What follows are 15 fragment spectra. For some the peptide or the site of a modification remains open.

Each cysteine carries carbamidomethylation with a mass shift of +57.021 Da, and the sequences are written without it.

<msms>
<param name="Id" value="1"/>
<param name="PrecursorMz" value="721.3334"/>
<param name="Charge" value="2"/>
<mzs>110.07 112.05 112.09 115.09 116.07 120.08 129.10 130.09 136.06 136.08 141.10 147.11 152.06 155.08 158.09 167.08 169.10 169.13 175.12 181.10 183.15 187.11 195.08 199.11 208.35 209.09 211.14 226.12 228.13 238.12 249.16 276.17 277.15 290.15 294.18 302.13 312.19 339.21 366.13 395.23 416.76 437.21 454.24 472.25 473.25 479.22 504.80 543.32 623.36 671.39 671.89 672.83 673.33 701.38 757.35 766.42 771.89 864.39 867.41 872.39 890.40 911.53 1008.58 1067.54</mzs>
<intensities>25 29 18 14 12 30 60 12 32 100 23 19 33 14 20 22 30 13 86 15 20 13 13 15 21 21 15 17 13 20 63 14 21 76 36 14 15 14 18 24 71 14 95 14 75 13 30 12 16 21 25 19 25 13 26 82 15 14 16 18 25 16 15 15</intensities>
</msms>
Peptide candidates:
1. S(ph)VS(ph)PPLASPTGIR (0.90)
PTMs: phosphorylation on S1 and phosphorylation on S3 | Theoretical neutral mass: 1440.6415 Da
Ions assigned: {"175.12": "y1", "169.10": "b2-H3PO4", "504.80": "y10(2+)", "158.09": "y1-NH3", "112.09": "Imm-R-NH3", "911.53": "y9", "1008.58": "y10", "701.38": "y7", "543.32": "y5"}

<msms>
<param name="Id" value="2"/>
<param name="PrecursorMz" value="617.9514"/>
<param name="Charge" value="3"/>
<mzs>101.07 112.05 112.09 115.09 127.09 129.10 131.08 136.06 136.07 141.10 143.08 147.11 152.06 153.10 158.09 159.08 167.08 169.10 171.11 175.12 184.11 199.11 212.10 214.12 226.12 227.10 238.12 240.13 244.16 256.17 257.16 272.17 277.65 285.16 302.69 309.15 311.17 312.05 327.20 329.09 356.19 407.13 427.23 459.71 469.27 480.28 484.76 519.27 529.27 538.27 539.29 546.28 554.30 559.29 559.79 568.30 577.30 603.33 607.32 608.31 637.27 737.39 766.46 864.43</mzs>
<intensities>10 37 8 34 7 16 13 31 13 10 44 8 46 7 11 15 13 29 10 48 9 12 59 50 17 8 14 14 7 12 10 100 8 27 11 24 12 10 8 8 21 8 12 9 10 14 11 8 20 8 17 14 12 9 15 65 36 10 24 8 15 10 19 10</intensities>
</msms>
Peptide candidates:
1. AAAAAALAPQT(ph)PTPST(ph)PR (0.70)
2. AAAAAALAPQT(ph)PTPS(ph)TPR (0.25)
Ions assigned (best match): {"272.17": "y2", "214.12": "b3", "175.12": "y1", "143.08": "b2", "115.09": "a2", "285.16": "b4", "356.19": "b5", "539.29": "y5-H3PO4", "637.27": "y5", "256.17": "AAL internal", "427.23": "b6", "158.09": "y1-NH3", "257.16": "a4", "101.07": "Imm-Q", "737.39": "y7-H3PO4", "459.71": "y8-H3PO4(2+)", "407.13": "PQT(ph) internal", "112.09": "Imm-R-NH3", "327.20": "AAAL internal"}

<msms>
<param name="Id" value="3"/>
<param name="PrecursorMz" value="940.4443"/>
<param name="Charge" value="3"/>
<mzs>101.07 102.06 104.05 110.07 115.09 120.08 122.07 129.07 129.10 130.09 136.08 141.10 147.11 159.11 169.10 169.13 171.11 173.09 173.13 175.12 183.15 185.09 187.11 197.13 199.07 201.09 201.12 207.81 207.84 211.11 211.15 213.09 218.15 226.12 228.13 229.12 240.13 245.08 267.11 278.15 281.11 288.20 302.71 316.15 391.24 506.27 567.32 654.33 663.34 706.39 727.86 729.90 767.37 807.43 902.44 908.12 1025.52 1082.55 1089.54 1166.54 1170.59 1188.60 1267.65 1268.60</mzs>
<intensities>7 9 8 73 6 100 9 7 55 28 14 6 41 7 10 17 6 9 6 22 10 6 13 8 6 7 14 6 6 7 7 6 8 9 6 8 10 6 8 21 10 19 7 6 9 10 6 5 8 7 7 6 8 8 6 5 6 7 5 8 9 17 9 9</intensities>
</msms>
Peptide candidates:
1. ESGS(ph)PAPREPVVHEGQGFATSIDLMK (0.70)
2. ES(ph)GSPAPREPVVHEGQGFATSIDLMK (0.15)
Ions assigned (best match): {"120.08": "Imm-F", "110.07": "Imm-H", "129.10": "y1-H2O", "147.11": "y1", "130.09": "y1-NH3", "278.15": "y2", "169.13": "PV-CO internal", "1188.60": "b12-H3PO4", "201.12": "SI internal", "506.27": "y4", "169.10": "PA internal", "102.06": "a1", "1267.65": "y12", "391.24": "y3", "173.09": "AT internal", "807.43": "y7", "197.13": "PV internal", "267.11": "HE internal", "104.05": "Imm-M", "229.12": "ID internal", "663.34": "b13-H3PO4(2+)", "767.37": "y14(2+)", "727.86": "b14-H3PO4(2+)", "1082.55": "y10", "706.39": "y6", "101.07": "Imm-Q", "173.13": "SI-CO internal", "199.07": "b2-H2O", "141.10": "PA-CO internal", "316.15": "SID internal", "1025.52": "y9", "1089.54": "b11-H3PO4"}

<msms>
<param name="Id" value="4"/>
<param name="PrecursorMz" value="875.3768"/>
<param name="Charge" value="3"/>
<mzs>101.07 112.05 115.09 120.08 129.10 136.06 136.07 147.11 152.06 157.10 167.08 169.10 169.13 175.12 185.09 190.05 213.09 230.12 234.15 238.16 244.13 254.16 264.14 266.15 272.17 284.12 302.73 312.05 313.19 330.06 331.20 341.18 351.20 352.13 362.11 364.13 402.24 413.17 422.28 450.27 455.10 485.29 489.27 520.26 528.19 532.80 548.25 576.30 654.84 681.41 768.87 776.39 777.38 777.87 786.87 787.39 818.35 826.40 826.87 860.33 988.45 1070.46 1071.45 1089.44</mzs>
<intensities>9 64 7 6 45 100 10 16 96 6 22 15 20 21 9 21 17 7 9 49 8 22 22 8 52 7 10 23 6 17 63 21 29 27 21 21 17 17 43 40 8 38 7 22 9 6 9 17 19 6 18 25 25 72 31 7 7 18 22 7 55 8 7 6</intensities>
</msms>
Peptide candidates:
1. AIS(ph)PVPPS(ph)PSAQDTQPDAESSAPSK (0.50)
2. AIS(ph)PVPPSPSAQDT(ph)QPDAESSAPSK (0.25)
3. AIS(ph)PVPPSPS(ph)AQDTQPDAESSAPSK (0.15)
Ions assigned (best match): {"331.20": "y3", "988.45": "y10", "129.10": "y1-H2O", "450.27": "b5-H3PO4", "351.20": "b4-H3PO4", "352.13": "b3", "776.39": "y8", "520.26": "a5", "362.11": "PPS(ph) internal", "364.13": "S(ph)PV internal", "402.24": "y4", "413.17": "PDAE internal", "576.30": "y6", "147.11": "y1", "548.25": "b5", "234.15": "y2", "101.07": "Imm-Q", "284.12": "PDA internal", "489.27": "y5", "313.19": "y3-H2O", "157.10": "y3-H2O(2+)"}

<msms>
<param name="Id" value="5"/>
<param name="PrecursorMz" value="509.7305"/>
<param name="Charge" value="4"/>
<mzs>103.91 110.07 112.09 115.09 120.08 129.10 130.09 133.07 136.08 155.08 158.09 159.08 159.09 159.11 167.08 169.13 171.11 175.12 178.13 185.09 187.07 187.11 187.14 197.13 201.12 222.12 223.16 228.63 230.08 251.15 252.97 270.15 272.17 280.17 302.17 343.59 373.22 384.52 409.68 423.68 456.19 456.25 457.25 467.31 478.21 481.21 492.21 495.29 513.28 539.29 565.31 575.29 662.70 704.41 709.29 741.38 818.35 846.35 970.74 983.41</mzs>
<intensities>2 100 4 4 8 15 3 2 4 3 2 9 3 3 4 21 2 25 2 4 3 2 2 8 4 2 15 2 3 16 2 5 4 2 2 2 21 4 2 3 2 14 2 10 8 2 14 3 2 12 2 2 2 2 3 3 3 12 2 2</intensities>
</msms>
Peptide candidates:
1. HLDDNNHHPVTTTT(ph)PTR (0.95)
PTMs: phosphorylation on T14 | Theoretical neutral mass: 2034.8909 Da
Ions assigned: {"110.07": "Imm-H", "175.12": "y1", "169.13": "PV-CO internal", "373.22": "y3", "251.15": "b2", "223.16": "a2", "492.21": "b8(2+)", "456.25": "y4-H3PO4", "846.35": "b7", "197.13": "PV internal", "201.12": "VT internal", "112.09": "Imm-R-NH3", "423.68": "b7(2+)", "230.08": "DN internal", "709.29": "b6", "187.11": "y3(2+)", "158.09": "y1-NH3", "983.41": "b8", "481.21": "b4", "228.63": "y4-H3PO4(2+)", "302.17": "VTT internal"}

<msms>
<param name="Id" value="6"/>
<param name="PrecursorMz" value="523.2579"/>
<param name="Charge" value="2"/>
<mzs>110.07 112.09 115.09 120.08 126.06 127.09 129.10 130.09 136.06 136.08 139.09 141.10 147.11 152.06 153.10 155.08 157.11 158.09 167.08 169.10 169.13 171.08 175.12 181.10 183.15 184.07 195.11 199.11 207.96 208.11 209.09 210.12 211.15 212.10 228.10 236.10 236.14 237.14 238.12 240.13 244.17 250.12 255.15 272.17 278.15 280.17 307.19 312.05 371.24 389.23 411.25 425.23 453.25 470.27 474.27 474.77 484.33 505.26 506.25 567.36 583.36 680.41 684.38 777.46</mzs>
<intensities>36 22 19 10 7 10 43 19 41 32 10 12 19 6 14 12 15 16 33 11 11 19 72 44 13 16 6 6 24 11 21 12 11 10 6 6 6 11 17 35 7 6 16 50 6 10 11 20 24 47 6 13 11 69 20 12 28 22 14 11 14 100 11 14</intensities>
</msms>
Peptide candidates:
1. ST(ph)PPLPPTR (0.65)
2. S(ph)TPPLPPTR (0.35)
Ions assigned (best match): {"680.41": "y6", "175.12": "y1", "470.27": "y4", "389.23": "y7(2+)", "112.09": "Imm-R-NH3", "171.08": "b2-H3PO4", "158.09": "y1-NH3", "157.11": "y1-H2O", "583.36": "y5", "777.46": "y7", "453.25": "y4-NH3"}

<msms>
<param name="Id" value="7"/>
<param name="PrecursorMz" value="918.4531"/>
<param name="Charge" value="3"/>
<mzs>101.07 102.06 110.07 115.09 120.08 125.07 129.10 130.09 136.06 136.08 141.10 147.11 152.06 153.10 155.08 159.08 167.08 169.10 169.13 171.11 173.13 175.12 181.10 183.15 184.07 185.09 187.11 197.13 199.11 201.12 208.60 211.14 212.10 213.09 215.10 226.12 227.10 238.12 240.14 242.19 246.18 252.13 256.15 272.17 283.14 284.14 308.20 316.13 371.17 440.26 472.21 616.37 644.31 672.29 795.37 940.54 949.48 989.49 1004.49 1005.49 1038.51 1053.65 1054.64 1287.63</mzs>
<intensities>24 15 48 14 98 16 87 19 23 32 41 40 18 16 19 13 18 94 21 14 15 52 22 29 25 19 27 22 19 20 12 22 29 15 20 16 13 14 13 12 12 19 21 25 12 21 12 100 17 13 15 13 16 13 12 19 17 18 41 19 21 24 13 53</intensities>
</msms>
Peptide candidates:
1. KLS(ph)ISSIASALPAM(ox)PWSPSATDEAVK (0.15)
2. KLSIS(ph)SIASALPAM(ox)PWSPSATDEAVK (0.15)
3. KLSISSIAS(ph)ALPAM(ox)PWSPSATDEAVK (0.15)
4. KLSISS(ph)IASALPAM(ox)PWSPSATDEAVK (0.15)
5. other (0.40)
Ions assigned (best match): {"129.10": "y1-H2O", "1287.63": "y12", "1004.49": "y10", "147.11": "y1", "1038.51": "b10", "940.54": "b10-H3PO4", "130.09": "y1-NH3", "949.48": "b9-H2O", "644.31": "y12(2+)", "102.06": "Imm-E", "246.18": "y2", "242.19": "b2"}

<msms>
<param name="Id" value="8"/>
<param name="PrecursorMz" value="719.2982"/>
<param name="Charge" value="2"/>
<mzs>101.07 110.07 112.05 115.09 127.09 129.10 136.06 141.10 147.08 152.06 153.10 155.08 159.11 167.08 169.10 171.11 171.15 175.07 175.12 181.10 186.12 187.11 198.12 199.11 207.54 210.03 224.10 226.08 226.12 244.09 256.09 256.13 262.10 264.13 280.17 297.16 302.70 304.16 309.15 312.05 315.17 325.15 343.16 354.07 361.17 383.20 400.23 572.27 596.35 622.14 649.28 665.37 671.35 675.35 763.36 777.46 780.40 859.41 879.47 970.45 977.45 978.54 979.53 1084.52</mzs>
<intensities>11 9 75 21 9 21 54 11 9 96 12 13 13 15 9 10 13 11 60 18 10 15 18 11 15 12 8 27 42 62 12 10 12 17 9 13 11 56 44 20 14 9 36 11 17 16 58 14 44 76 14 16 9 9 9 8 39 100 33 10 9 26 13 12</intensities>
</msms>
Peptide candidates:
1. DGT(ph)PQPLTEDER (0.90)
PTMs: phosphorylation on T3 | Theoretical neutral mass: 1436.5821 Da
Ions assigned: {"859.41": "y7", "175.12": "y1", "304.16": "y2", "649.28": "y5", "1084.52": "y9", "256.09": "b3-H3PO4", "354.07": "b3", "101.07": "Imm-Q", "970.45": "y8-NH3"}

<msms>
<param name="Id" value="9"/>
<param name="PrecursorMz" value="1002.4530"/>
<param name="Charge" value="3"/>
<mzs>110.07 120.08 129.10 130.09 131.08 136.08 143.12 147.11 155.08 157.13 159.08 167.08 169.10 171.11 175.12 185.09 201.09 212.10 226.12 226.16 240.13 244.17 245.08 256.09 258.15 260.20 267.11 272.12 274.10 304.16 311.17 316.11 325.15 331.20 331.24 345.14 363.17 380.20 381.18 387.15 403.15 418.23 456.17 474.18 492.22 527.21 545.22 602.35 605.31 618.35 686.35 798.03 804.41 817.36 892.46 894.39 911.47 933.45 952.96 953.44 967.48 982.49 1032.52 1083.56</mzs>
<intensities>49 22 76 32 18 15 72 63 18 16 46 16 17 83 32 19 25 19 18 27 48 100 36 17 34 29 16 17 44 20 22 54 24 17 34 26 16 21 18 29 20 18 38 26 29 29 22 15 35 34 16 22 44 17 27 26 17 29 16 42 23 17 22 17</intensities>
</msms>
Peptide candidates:
1. VASADEAALES(ph)PTES(ph)VKQVEADSAEAIK (0.60)
2. VASADEAALES(ph)PT(ph)ESVKQVEADSAEAIK (0.25)
3. other (0.15)
Ions assigned (best match): {"171.11": "b2", "129.10": "y1-H2O", "143.12": "a2", "147.11": "y1", "316.11": "ADE internal", "240.13": "b3-H2O", "274.10": "SAD internal", "804.41": "y8", "258.15": "b3", "331.24": "y3", "618.35": "y6", "130.09": "y1-NH3", "260.20": "y2", "933.45": "y9", "387.15": "ADEA internal", "892.46": "y17-H3PO4(2+)", "345.14": "ASAD internal", "311.17": "b4-H2O", "1032.52": "y10", "403.15": "SADE internal", "272.12": "EAA internal", "256.09": "SAD-H2O internal"}

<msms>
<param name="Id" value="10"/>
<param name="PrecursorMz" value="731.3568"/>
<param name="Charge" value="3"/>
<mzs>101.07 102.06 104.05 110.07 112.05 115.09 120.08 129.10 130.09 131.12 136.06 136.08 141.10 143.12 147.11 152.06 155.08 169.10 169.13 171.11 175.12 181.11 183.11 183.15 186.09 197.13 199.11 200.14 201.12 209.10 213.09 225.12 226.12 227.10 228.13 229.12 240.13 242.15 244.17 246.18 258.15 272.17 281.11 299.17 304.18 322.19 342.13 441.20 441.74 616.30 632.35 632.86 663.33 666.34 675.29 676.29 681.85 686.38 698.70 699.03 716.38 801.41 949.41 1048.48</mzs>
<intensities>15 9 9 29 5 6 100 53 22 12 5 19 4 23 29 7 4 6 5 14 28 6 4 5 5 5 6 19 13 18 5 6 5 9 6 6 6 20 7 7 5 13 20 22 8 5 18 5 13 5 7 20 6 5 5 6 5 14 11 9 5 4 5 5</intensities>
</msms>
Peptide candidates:
1. RFAQRPGS(ph)PQPINPGSSSTK (0.60)
2. other (0.40)
Ions assigned: {"120.08": "Imm-F", "129.10": "y1-H2O", "147.11": "y1", "130.09": "y1-NH3", "101.07": "Imm-Q", "441.74": "b8-H3PO4(2+)", "698.70": "precursor-H3PO4(3+)", "304.18": "b2", "663.33": "y7", "716.38": "b13-H3PO4(2+)"}

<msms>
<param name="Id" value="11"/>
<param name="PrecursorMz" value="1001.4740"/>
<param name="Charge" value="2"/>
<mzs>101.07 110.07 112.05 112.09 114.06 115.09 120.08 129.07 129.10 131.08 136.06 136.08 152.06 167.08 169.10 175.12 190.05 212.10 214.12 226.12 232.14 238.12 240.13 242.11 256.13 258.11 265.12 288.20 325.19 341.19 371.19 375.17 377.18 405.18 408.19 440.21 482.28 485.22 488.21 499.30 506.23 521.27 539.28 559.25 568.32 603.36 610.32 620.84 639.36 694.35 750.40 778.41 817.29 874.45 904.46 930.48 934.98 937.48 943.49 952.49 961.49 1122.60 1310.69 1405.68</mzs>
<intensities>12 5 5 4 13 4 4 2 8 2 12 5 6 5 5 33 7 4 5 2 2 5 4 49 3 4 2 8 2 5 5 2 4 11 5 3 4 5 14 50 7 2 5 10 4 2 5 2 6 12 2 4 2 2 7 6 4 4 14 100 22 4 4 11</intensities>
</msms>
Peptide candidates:
1. (ac)-AQYTASTGSSLRAS(ph)PNLR (0.98)
PTMs: acetylation on the N-terminus and phosphorylation on S14 | Theoretical neutral mass: 2000.9317 Da
Ions assigned: {"952.49": "precursor-H3PO4(2+)", "499.30": "y4", "242.11": "b2", "175.12": "y1", "488.21": "b4-H2O", "114.06": "b1", "101.07": "Imm-Q", "1405.68": "b14-H3PO4", "405.18": "b3", "559.25": "b5-H2O", "288.20": "y2", "506.23": "b4", "639.36": "y6-H3PO4", "214.12": "a2", "136.08": "Imm-Y", "112.09": "Imm-R-NH3", "482.28": "y4-NH3", "568.32": "y5-H3PO4", "212.10": "PN internal", "377.18": "a3", "620.84": "y12-H3PO4(2+)", "325.19": "PNL internal", "265.12": "YT internal", "750.40": "y15-H3PO4(2+)"}

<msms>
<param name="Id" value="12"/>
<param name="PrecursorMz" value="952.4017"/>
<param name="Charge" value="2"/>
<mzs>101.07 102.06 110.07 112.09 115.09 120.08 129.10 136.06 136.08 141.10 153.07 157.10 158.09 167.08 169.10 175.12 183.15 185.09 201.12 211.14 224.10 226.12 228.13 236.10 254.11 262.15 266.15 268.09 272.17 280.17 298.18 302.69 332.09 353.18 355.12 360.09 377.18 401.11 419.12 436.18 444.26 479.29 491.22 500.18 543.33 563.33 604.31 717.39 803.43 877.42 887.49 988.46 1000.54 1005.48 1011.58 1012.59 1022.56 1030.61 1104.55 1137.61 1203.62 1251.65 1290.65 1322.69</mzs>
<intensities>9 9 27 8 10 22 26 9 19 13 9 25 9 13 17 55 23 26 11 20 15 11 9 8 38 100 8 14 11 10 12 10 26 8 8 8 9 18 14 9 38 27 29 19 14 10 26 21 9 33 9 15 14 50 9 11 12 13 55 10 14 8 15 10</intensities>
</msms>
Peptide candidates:
1. SPS(ph)M(ox)DSVVQCLLNDSR (0.65)
2. S(ph)PSM(ox)DSVVQCLLNDSR (0.35)
Ions assigned (best match): {"262.15": "y2", "1104.55": "y9", "175.12": "y1", "1005.48": "y8", "254.11": "b3-H3PO4", "877.42": "y7", "491.22": "y4", "185.09": "b2", "604.31": "y5", "157.10": "a2", "717.39": "y6", "988.46": "y8-NH3", "1290.65": "y11", "1203.62": "y10", "167.08": "b2-H2O", "101.07": "Imm-Q", "158.09": "y1-NH3", "228.13": "VQ internal", "377.18": "y3", "112.09": "Imm-R-NH3"}

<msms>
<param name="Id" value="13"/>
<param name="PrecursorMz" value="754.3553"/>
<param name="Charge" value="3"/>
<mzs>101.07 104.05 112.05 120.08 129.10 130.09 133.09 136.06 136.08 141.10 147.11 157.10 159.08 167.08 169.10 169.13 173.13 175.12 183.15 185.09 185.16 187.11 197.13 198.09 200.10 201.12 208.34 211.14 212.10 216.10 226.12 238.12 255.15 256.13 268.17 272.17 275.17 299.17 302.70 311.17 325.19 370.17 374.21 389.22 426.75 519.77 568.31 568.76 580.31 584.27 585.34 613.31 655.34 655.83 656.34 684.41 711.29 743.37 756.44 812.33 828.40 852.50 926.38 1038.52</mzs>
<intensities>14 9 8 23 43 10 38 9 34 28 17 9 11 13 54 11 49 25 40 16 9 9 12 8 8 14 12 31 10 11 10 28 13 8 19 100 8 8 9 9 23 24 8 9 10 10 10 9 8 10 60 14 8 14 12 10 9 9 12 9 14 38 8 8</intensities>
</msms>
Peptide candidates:
1. VDPSANPLYPAPLNTGGSGT(ph)PR (0.60)
2. VDPSANPLYPAPLNTGGS(ph)GTPR (0.30)
Ions assigned (best match): {"272.17": "y2", "136.08": "Imm-Y", "238.12": "PSA-H2O internal", "175.12": "y1", "370.17": "PSAN internal", "325.19": "NPL internal", "828.40": "y9-H3PO4", "613.31": "y7-H3PO4", "255.15": "y2-NH3", "216.10": "TGG internal", "519.77": "y11-H3PO4(2+)", "584.27": "b6", "568.76": "y11(2+)", "711.29": "y7", "187.11": "a2", "812.33": "y8", "374.21": "PLY internal", "926.38": "y9", "580.31": "PSANPL internal", "256.13": "PSA internal", "1038.52": "y11-H3PO4", "198.09": "TGG-H2O internal"}

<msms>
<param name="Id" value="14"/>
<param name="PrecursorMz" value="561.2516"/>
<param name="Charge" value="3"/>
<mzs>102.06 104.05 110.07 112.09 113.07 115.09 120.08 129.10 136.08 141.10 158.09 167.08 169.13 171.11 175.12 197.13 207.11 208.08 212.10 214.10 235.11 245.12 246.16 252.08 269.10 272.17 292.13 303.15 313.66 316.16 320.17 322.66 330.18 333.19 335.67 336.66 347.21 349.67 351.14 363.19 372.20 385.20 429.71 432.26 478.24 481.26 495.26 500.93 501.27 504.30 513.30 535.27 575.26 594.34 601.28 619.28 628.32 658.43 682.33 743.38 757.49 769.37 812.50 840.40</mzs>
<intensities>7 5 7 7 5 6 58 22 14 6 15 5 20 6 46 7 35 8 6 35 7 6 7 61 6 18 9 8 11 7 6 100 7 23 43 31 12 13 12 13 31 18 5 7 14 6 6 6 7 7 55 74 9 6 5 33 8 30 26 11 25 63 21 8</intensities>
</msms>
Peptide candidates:
1. YRETS(ph)PVSFGMTAR (0.80)
2. YRET(ph)SPVSFGMTAR (0.20)
Ions assigned (best match): {"535.27": "y5", "769.37": "y7", "120.08": "Imm-F", "175.12": "y1", "619.28": "b5-H3PO4", "682.33": "y6", "158.09": "y1-NH3", "136.08": "Imm-Y", "478.24": "y4", "347.21": "y3", "292.13": "SFG internal", "303.15": "b2-NH3", "112.09": "Imm-R-NH3", "330.18": "y3-NH3", "102.06": "Imm-E", "246.16": "y2", "320.17": "b2", "104.05": "Imm-M"}

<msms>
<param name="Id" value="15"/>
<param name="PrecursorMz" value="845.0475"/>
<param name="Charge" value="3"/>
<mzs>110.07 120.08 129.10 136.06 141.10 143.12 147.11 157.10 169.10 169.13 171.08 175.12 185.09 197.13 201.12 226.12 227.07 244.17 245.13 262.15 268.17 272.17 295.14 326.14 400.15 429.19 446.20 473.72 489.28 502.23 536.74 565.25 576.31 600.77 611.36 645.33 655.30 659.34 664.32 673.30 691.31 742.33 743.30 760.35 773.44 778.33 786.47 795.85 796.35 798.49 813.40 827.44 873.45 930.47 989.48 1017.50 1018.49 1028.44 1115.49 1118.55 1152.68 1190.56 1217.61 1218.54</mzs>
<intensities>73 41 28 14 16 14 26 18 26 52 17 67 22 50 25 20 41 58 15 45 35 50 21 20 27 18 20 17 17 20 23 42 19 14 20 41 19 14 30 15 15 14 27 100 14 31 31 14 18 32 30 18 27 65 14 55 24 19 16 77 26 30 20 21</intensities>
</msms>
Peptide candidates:
1. SPFNSSASPAGSGAVTSGLDS(ph)SNLSR (0.95)
2. SPFNSSASPAGSGAVTSGLDSS(ph)NLSR (0.05)
PTMs: phosphorylation on S21 | Theoretical neutral mass: 2532.1130 Da
Ions assigned (best match): {"1118.55": "y11-H3PO4", "175.12": "y1", "930.47": "y9-H3PO4", "1017.50": "y10-H3PO4", "262.15": "y2", "120.08": "Imm-F", "645.33": "y6-H3PO4", "778.33": "b8", "873.45": "y8-H3PO4", "743.30": "y6", "169.10": "PA internal", "201.12": "VT internal", "185.09": "b2", "1218.54": "b14", "226.12": "PAG internal", "446.20": "b4", "1217.61": "y12-H3PO4", "1028.44": "y9", "576.31": "y5", "157.10": "a2", "489.28": "y4", "141.10": "PA-CO internal", "245.13": "y2-NH3", "673.30": "b7-H2O", "691.31": "b7"}

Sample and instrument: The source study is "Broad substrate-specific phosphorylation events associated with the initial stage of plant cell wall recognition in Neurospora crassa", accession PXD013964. This sample is of Neurospora crassa origin. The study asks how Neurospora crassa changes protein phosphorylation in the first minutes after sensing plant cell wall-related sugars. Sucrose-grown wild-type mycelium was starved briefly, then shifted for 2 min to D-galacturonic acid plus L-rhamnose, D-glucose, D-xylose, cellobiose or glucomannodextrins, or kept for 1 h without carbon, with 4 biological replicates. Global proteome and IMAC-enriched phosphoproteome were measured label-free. Proteolytic enzyme: trypsin. The instrument was Q Exactive.